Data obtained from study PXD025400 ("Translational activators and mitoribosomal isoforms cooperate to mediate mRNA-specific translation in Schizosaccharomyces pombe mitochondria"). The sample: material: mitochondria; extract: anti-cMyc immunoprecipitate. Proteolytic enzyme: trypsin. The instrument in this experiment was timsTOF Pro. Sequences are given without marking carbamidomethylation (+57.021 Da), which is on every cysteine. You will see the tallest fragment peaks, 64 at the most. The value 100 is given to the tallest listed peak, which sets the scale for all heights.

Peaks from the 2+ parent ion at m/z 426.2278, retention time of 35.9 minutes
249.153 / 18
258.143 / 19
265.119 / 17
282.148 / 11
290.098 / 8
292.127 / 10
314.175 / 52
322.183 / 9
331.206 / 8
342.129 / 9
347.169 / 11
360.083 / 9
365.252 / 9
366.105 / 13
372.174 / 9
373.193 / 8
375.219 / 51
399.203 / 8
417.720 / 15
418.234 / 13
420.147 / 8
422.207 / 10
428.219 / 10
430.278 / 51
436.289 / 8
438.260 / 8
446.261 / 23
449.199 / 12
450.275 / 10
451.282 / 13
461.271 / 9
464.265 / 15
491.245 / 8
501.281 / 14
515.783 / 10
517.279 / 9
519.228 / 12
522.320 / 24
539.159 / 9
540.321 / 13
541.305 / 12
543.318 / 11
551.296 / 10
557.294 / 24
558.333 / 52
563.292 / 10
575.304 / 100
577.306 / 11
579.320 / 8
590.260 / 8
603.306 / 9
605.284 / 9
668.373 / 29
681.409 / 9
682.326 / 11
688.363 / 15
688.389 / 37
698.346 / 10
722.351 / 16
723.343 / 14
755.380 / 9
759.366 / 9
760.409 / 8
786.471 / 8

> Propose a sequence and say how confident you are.
YIEAVEK [confident]

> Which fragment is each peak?
258.143 -> y2-H2O, 375.219 -> y3, 417.720 -> precursor-NH3++, 446.261 -> y4, 557.294 -> y5-H2O, 575.304 -> y5, 688.389 -> y6